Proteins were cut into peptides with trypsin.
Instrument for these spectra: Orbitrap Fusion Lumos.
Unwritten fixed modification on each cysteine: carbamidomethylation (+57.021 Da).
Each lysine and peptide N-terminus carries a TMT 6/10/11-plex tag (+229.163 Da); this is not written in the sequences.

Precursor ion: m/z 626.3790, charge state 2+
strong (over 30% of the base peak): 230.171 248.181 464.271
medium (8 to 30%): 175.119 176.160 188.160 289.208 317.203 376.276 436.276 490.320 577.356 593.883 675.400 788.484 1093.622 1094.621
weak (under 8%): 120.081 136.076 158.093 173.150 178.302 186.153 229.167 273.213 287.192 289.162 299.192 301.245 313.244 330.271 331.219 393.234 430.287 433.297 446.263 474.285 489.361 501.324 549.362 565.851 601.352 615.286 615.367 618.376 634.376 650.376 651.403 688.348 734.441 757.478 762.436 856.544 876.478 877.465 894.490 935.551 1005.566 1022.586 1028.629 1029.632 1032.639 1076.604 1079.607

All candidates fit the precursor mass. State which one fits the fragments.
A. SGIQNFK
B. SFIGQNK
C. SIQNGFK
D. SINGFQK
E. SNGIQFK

B. Totals of matched b and y ions: 5 for A, 12 for B, 5 for C, 7 for D and 6 for E.

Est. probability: 0.99
Peak labels:
F immonium: 120.081
cleaved tag: 230.171
a1: 289.208
b1: 317.203
y1: 376.276
a2: 436.276
b2-H2O: 446.263
b2: 464.271
y2: 490.320
a3: 549.362
b3: 577.356
y3-NH3: 601.352
y3: 618.376
b4: 634.376
y4: 675.400
a5: 734.441
b5: 762.436
y5: 788.484
b6: 876.478
y6: 935.551